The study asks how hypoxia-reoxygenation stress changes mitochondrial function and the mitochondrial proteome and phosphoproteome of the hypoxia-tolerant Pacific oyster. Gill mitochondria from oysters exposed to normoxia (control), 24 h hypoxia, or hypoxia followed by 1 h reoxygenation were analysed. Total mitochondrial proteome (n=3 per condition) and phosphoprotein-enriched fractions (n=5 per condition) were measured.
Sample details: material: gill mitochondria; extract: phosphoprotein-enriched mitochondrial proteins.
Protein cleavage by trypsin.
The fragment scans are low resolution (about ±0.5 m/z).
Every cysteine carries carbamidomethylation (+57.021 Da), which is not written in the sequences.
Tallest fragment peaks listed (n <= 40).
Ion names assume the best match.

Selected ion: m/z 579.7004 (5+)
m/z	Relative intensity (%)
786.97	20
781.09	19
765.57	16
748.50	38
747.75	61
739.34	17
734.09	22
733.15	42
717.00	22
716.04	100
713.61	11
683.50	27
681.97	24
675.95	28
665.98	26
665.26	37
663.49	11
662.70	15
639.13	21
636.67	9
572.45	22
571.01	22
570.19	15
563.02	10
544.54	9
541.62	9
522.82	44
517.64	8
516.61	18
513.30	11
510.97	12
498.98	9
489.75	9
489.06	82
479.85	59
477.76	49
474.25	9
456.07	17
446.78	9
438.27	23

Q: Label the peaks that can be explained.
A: y(4) = 438.27, y(7) = 739.34, y(12)++ = 665.26, y(13)++ = 716.04, y(13)+++ = 477.76, y(14)++ = 765.57, b(11)++ = 683.50, b(12)++ = 733.15, b(12)+++ = 489.06, b(13)+++ = 522.82, b(4)-H2O = 513.30

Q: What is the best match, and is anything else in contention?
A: CLKEEIHKDVLVTGEYQLSDVPGHK
Probability: 0.99
Could also be: -

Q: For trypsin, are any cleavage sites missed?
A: Yes, 2: after K3 and K8.

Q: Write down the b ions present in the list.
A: b11, b12 and b13.

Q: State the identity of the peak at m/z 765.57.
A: Peak at m/z 765.57, assigned y(14)++: the last 14 residues (VTGEYQLSDVPGHK), charge 2+.

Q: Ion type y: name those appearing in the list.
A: y4, y7, y12, y13 and y14.